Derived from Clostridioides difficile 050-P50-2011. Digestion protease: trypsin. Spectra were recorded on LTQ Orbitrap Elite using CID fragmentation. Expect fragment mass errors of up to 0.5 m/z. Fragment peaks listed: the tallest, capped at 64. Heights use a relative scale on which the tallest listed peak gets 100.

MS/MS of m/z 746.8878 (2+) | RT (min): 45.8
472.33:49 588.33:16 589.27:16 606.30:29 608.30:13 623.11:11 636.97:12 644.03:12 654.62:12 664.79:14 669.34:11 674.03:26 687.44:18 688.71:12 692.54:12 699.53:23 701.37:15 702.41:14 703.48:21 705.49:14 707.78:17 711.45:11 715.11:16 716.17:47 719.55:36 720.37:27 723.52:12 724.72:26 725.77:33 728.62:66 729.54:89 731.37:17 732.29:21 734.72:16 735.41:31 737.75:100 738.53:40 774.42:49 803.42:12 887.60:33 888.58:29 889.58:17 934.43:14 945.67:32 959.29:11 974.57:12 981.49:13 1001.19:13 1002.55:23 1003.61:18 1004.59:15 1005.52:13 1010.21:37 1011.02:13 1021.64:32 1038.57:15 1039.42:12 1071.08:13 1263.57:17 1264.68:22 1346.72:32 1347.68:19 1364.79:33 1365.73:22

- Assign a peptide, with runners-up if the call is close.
  KTNFDLSNTPIDK (almost certain, 99%)

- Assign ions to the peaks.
  472.33 = y4 | 588.33 = b5-H2O | 589.27 = b5-NH3 | 606.30 = b5 | 674.03 = b12^2+ or y12-H2O^2+ | 687.44 = y6 | 701.37 = b6-H2O | 719.55 = b6 | 737.75 = precursor-H2O^2+ | 774.42 = y7 | 887.60 = y8 | 1002.55 = y9 | 1003.61 = y9 isotope | 1021.64 = b9 | 1263.57 = y11 | 1346.72 = b12 | 1364.79 = y12 | 1365.73 = y12 isotope

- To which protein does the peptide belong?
  DUF5724 domain-containing protein (NCTC13307_00362, A0A381I5U8), residues 73 to 85.

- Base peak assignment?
  m/z: 737.75 | Ion: precursor-H2O^2+ | Description: the whole peptide after loss of water

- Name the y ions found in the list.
  y4, y6, y7, y8, y9, y11 and y12.

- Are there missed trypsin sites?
  1 missed: after K1.